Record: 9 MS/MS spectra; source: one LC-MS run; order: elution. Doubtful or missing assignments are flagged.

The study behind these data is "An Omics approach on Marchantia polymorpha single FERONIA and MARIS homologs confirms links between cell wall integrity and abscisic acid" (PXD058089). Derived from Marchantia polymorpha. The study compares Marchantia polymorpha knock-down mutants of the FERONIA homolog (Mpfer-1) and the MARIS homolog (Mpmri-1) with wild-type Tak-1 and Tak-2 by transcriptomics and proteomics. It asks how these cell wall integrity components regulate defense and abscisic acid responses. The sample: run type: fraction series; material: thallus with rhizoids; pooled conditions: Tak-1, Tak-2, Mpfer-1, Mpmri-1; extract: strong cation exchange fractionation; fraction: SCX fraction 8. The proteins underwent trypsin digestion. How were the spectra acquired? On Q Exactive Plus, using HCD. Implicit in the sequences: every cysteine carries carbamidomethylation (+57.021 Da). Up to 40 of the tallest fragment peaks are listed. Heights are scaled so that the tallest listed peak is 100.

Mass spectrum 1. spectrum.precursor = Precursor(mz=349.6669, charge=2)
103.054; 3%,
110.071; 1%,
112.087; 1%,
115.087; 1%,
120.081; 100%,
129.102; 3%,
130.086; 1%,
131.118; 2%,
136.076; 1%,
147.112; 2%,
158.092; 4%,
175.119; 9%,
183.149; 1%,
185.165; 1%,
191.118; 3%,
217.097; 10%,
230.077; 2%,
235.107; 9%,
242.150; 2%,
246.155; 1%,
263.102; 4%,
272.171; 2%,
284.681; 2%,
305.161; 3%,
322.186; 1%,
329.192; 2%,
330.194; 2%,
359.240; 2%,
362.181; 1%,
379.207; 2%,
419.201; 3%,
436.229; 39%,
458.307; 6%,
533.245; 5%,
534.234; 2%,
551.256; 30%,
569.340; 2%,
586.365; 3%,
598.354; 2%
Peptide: not identified

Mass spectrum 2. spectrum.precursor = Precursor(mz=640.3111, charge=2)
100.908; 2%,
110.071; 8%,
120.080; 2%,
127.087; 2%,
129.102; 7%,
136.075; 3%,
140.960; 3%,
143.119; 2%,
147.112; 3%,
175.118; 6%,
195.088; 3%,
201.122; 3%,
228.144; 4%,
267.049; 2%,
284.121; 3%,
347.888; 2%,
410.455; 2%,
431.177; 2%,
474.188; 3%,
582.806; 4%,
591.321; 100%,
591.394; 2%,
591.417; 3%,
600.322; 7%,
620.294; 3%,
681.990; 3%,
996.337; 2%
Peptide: unknown

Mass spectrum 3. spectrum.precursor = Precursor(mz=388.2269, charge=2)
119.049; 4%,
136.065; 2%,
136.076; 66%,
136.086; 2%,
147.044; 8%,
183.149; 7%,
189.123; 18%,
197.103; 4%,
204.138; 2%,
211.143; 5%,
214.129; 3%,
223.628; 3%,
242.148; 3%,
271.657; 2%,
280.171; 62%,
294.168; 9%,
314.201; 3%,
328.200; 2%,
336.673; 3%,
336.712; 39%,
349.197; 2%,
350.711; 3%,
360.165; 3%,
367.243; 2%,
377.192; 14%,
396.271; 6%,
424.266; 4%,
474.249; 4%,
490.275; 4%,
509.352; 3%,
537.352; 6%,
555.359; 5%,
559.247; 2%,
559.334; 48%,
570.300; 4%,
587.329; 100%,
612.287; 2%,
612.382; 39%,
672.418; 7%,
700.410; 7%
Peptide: unknown

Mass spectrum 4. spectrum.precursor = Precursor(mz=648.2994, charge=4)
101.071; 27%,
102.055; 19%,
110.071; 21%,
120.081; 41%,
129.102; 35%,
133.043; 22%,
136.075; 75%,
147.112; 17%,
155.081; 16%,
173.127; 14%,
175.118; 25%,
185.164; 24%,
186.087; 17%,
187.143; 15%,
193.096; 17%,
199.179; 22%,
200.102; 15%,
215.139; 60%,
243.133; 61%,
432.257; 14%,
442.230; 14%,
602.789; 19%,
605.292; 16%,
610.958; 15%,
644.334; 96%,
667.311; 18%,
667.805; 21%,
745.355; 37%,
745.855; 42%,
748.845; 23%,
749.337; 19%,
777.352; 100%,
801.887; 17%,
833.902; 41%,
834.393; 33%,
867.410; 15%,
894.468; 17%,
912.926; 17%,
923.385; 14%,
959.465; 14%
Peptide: not identified

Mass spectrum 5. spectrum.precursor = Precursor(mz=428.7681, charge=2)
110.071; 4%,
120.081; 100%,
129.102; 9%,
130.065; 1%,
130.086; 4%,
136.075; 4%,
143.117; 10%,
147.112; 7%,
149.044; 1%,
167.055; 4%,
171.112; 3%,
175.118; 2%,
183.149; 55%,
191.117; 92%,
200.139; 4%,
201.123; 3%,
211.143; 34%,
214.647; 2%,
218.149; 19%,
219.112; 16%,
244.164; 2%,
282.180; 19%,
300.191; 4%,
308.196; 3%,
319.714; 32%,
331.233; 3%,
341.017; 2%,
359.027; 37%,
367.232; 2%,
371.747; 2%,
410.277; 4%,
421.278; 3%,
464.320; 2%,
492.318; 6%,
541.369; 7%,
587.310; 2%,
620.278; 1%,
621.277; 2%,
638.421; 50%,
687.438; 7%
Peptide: AFPIPLAK
How sure: confident
Monoisotopic mass: 855.5218 Da
Bonds covered: 6 of 7
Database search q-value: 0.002
Protein: Uncharacterized protein (AXG93_4324s1290, A0A176W1P3)
Ions assigned: 147.112 y1, 218.149 y2, 331.233 y3, 214.647 y4^2, 541.369 y5, 638.421 y6, 319.714 y6^2, 219.112 b2, 129.102 y1-18, 130.086 y1-17, 200.139 y2-18, 201.123 y2-17, 410.277 y4-18, 191.117 a2, 183.149 internal PI-28, 211.143 internal PI, 282.180 internal PLA, 308.196 internal PIP, 421.278 internal PIPL, 492.318 internal PIPLA, 120.081 F immonium

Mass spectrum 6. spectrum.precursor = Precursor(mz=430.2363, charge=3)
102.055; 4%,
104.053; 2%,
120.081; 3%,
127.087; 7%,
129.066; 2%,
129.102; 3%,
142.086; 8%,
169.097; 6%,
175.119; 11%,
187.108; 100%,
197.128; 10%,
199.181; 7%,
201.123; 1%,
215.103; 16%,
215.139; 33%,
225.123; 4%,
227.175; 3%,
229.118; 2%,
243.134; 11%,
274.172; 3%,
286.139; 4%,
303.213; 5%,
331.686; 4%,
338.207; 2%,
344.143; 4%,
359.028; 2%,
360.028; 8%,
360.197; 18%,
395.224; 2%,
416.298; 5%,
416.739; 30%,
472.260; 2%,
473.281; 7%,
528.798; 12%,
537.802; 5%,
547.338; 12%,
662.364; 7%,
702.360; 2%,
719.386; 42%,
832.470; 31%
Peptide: unassigned

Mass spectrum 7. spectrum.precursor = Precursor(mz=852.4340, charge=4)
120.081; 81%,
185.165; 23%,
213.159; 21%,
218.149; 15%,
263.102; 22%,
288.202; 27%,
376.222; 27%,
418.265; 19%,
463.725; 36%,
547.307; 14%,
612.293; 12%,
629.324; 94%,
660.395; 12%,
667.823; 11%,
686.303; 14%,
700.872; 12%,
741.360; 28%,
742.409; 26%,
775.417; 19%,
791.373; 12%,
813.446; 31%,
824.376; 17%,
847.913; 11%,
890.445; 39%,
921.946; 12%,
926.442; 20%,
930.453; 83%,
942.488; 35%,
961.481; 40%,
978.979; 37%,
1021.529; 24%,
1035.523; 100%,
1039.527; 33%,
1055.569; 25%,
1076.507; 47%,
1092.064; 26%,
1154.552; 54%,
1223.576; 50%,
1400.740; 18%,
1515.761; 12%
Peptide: no confident match

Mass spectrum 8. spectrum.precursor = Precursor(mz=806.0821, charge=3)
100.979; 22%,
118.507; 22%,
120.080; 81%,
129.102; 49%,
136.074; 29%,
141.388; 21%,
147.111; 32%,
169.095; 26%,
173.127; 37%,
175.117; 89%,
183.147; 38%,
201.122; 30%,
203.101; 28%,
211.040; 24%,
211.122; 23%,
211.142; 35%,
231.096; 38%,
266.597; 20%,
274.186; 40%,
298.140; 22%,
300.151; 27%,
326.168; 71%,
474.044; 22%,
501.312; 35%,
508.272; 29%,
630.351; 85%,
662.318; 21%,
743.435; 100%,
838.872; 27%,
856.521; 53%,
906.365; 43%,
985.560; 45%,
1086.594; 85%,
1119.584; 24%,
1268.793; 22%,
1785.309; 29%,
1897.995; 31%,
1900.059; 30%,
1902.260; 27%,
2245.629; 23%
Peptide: TEFENDVAPLDVTELLENLVR
How sure: probable
Monoisotopic mass: 2415.2169 Da
Bonds covered: 10 of 20
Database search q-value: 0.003
Ions assigned: 175.117 y1, 274.186 y2, 501.312 y4, 630.351 y5, 743.435 y6, 856.521 y7, 985.560 y8, 1086.594 y9, 231.096 b2, 906.365 b8, 203.101 a2, 169.095 internal AP, 173.127 internal VT-28, 183.147 internal PL-28, 201.122 internal VT, 211.142 internal PL, 326.168 internal PLD, 120.080 F immonium

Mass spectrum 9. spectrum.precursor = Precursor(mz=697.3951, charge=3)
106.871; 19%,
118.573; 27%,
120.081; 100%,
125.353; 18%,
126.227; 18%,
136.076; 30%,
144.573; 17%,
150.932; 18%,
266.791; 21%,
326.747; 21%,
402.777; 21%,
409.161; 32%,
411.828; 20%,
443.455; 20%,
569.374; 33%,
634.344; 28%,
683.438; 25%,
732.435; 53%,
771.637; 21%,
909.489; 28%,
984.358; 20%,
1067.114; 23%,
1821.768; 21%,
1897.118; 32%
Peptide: no peptide assigned